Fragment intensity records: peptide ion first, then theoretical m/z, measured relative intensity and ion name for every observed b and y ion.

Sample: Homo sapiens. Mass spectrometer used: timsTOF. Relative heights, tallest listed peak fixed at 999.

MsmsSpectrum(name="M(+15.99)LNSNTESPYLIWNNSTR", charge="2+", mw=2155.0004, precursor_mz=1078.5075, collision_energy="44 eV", peaks=[(276.167, 813, "y2"), (363.199, 999, "y3"), (375.170, 928, "b3"), (462.202, 530, "b4"), (477.242, 513, "y4"), (591.284, 663, "y5"), (677.292, 530, "b6"), (777.364, 610, "y6"), (806.335, 707, "b7"), (890.448, 477, "y7"), (893.367, 778, "b8"), (1003.532, 460, "y8"), (1153.483, 521, "b10"), (1263.648, 416, "y10"), (1266.567, 345, "b11"), (1350.680, 265, "y11"), (1379.651, 424, "b12"), (1565.730, 645, "b13"), (1580.770, 424, "y13")])

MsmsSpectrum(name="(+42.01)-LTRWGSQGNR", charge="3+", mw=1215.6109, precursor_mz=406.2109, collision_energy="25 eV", peaks=[(281.141, 624, "y5 2+"), (289.162, 999, "y2"), (436.225, 534, "b7 2+"), (474.242, 534, "y4"), (480.742, 666, "y8 2+"), (531.265, 319, "y9 2+"), (656.352, 888, "b5")])

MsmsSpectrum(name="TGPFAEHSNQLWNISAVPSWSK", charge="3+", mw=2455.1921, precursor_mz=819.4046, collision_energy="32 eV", peaks=[(234.145, 143, "y2"), (352.192, 188, "y6 2+"), (403.198, 148, "b4"), (414.188, 69, "b8 2+"), (420.224, 81, "y3"), (431.227, 157, "y8 2+"), (474.235, 67, "b5"), (507.256, 91, "y4"), (535.239, 379, "b10 2+"), (544.790, 165, "y10 2+"), (591.781, 593, "b11 2+"), (603.277, 115, "b6"), (604.309, 818, "y5"), (637.830, 220, "y11 2+"), (684.820, 453, "b12 2+"), (694.372, 88, "y12 2+"), (703.377, 422, "y6"), (740.336, 114, "b7"), (741.842, 460, "b13 2+"), (774.414, 174, "y7"), (798.384, 806, "b14 2+"), (827.368, 162, "b8"), (841.900, 369, "b15 2+"), (861.446, 999, "y8"), (877.418, 150, "b16 2+"), (926.952, 172, "b17 2+"), (927.468, 202, "y16 2+"), (941.411, 76, "b9"), (974.531, 88, "y9"), (975.479, 186, "b18 2+"), (991.990, 122, "y17 2+"), (1027.508, 224, "y18 2+"), (1069.470, 158, "b10"), (1088.573, 865, "y10"), (1149.569, 165, "y20 2+"), (1155.551, 83, "b21 2+"), (1182.554, 167, "b11"), (1274.653, 64, "y11"), (1368.633, 110, "b12"), (1387.737, 86, "y12"), (1482.676, 84, "b13"), (1595.760, 145, "b14")])

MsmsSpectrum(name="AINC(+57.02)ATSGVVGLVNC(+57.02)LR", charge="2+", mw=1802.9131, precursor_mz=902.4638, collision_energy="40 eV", peaks=[(288.203, 279, "y2"), (299.171, 87, "b3"), (448.234, 203, "y3"), (459.202, 63, "b4"), (530.239, 309, "b5"), (562.277, 263, "y4"), (631.287, 170, "b6"), (661.345, 512, "y5"), (718.319, 140, "b7"), (774.429, 119, "y6"), (775.340, 146, "b8"), (831.451, 999, "y7"), (874.409, 212, "b9"), (930.519, 674, "y8"), (973.477, 209, "b10"), (1029.587, 66, "y9"), (1030.499, 136, "b11"), (1086.609, 251, "y10"), (1143.583, 79, "b12"), (1173.641, 245, "y11"), (1242.651, 49, "b13"), (1274.688, 66, "y12"), (1345.726, 100, "y13"), (1356.694, 63, "b14"), (1516.725, 67, "b15"), (1629.809, 125, "b16")])

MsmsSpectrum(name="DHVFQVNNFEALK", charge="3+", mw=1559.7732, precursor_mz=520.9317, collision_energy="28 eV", peaks=[(253.093, 799, "b2"), (314.148, 642, "b5 2+"), (331.234, 999, "y3"), (352.162, 749, "b3"), (460.277, 507, "y4"), (499.230, 785, "b4"), (607.345, 235, "y5"), (627.289, 371, "b5"), (721.388, 614, "y6"), (726.357, 856, "b6"), (835.431, 564, "y7"), (840.400, 592, "b7"), (934.499, 285, "y8")])

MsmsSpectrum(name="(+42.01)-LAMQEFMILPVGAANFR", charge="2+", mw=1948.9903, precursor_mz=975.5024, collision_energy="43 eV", peaks=[(227.139, 461, "b2"), (322.187, 384, "y2"), (486.238, 500, "b4"), (507.267, 519, "y4"), (578.305, 389, "y5"), (615.281, 999, "b5"), (635.326, 370, "y6"), (734.394, 341, "y7"), (762.349, 240, "b6"), (831.447, 836, "y8"), (893.390, 577, "b7"), (944.531, 596, "y9"), (1006.474, 471, "b8"), (1057.615, 230, "y10"), (1119.558, 298, "b9"), (1188.656, 577, "y11"), (1216.610, 274, "b10"), (1335.724, 480, "y12")])

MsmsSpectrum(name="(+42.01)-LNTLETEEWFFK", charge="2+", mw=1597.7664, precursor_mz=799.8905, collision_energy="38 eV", peaks=[(270.145, 331, "b2"), (294.181, 280, "y2"), (371.193, 586, "b3"), (441.250, 667, "y3"), (484.277, 740, "b4"), (613.319, 478, "b5"), (627.329, 986, "y4"), (714.367, 164, "b6"), (756.372, 314, "y5"), (843.409, 405, "b7"), (885.414, 495, "y6"), (972.452, 211, "b8"), (986.462, 517, "y7"), (1115.504, 999, "y8"), (1158.531, 469, "b9"), (1228.589, 344, "y9"), (1329.636, 508, "y10"), (1443.679, 306, "y11")])

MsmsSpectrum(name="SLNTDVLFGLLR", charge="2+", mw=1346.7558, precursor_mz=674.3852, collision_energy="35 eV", peaks=[(288.203, 166, "y2"), (315.166, 232, "b3"), (401.287, 91, "y3"), (416.214, 188, "b4"), (458.309, 418, "y4"), (531.241, 160, "b5"), (605.377, 924, "y5"), (630.309, 290, "b6"), (718.461, 999, "y6"), (743.393, 69, "b7"), (817.529, 567, "y7"), (890.462, 116, "b8"), (932.556, 263, "y8"), (947.483, 108, "b9"), (1033.604, 147, "y9"), (1147.647, 138, "y10")])

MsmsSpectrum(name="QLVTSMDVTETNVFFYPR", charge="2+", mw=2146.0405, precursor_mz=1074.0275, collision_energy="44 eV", peaks=[(242.150, 484, "b2"), (272.172, 618, "y2"), (341.218, 369, "b3"), (435.235, 999, "y3"), (442.266, 448, "b4"), (529.298, 575, "b5"), (582.303, 339, "y4"), (660.339, 406, "b6"), (729.372, 442, "y5"), (775.365, 515, "b7"), (828.440, 497, "y6"), (874.434, 345, "b8"), (942.483, 291, "y7"), (975.482, 212, "b9"), (1043.531, 279, "y8"), (1104.524, 230, "b10"), (1172.573, 218, "y9"), (1205.572, 739, "b11"), (1273.621, 224, "y10"), (1418.683, 375, "b13"), (1565.752, 188, "b14")])